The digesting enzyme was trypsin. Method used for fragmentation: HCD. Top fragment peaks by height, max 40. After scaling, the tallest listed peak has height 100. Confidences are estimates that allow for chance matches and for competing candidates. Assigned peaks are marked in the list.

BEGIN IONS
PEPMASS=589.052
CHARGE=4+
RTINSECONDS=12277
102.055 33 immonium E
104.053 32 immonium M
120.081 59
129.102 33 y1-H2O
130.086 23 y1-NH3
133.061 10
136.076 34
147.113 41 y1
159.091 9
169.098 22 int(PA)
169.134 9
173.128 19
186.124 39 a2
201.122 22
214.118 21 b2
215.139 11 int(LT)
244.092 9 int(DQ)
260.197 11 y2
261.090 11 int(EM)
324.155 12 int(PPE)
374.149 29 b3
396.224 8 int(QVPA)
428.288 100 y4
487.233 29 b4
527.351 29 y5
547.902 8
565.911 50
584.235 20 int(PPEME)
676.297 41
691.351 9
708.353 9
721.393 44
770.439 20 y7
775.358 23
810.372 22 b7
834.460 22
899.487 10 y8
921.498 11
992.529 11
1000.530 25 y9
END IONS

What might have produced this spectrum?
NVC[Carbamidomethyl]LPPEMEVALTEDQVPALK
ID confidence: 99%
Next best: nothing close

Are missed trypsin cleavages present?
No site was missed.

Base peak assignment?
Peak m/z 428.288 -> y4: the last 4 residues (PALK), charge 1+.